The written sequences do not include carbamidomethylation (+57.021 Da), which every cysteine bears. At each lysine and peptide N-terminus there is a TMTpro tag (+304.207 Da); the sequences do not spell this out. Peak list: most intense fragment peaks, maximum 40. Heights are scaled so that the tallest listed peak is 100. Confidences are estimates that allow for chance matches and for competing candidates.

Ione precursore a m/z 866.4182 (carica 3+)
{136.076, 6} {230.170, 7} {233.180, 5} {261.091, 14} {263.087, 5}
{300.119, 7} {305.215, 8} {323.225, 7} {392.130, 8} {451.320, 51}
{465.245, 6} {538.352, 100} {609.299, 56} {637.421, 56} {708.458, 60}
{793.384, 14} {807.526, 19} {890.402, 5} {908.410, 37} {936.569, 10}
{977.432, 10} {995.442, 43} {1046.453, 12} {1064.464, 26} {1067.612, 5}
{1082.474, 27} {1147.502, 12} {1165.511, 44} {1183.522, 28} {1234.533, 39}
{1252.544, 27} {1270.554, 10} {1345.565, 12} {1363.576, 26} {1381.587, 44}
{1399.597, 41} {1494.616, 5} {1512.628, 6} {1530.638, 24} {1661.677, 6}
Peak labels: 451.320 is y1 +K | 538.352 is y2 +S | 637.421 is y3 +V | 708.458 is y4 +A | 807.526 is y5 +V | 936.569 is y6 +E | 1067.612 is y7 +M | 465.245 is b1 +C | 609.299 is b3 +GS | 793.384 is b5 +PS | 908.410 is b6 +D | 995.442 is b7 +S | 1082.474 is b8 +S | 1183.522 is b9 +T | 1270.554 is b10 +S | 1399.597 is b11 +E | 1530.638 is b12 +M | 1661.677 is b13 +M | 890.402 is b6-H2O | 977.432 is b7-H2O | 1064.464 is b8-H2O | 1165.511 is b9-H2O | 1252.544 is b10-H2O | 1381.587 is b11-H2O | 1512.628 is b12-H2O | 261.091 is internal EM | 263.087 is internal MM | 300.119 is internal PSD | 392.130 is internal EMM | 305.215 is tag ion
Proposed sequence: CGSPSDSSTSEMMEVAVSK (confidence 0.99)
PTMs: only the fixed ones | Mass error: +0.5 ppm | Share of listed intensity explained: 86% | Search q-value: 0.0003 | Taxon: Rattus norvegicus | Precursor neutral mass: 2596.233 Da

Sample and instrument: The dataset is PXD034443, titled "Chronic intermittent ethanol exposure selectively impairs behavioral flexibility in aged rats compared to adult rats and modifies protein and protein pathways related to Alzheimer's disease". Sample source (organism): Rattus norvegicus. Recorded for this sample: material: hippocampus; time: aged (70 weeks old at start); tmt mix: ethanol gavage and water gavage rats; fraction: 18. Proteolytic enzyme: trypsin. Analysis was carried out on Q Exactive HF.